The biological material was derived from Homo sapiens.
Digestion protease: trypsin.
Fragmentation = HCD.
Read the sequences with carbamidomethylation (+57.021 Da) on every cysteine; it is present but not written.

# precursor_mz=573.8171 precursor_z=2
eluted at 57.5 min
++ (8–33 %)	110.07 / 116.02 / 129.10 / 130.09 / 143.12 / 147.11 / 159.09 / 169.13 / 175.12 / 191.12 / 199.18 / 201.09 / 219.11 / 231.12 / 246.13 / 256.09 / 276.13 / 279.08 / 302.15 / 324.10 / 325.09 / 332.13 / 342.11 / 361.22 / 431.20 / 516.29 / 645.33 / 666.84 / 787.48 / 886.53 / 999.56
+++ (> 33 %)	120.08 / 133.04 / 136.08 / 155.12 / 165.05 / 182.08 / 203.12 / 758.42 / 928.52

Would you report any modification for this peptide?
None to report.

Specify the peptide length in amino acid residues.
11 residues in total.

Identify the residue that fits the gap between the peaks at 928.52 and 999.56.
The spacing comes out at 71.04. That corresponds to alanine (A), residue mass 71.04.

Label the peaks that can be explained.
175.12 -> y1 +R, 516.29 -> y5, 645.33 -> y6 +E, 758.42 -> y7 +L, 928.52 -> y9 +GI, 999.56 -> y10 +A, 219.11 -> b2 +FA, 276.13 -> b3 +G, 191.12 -> a2, 120.08 -> imm. F

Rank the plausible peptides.
FAGILENGAVR - 99%

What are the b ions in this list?
b2 and b3.

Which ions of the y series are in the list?
y1, y5, y6, y7, y9 and y10.

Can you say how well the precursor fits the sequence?
Taking 573.8169 as the calculated m/z, the error equals +0.3 ppm.

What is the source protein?
Beta-2-glycoprotein 1 (APOH, P02749), residues 86 to 96.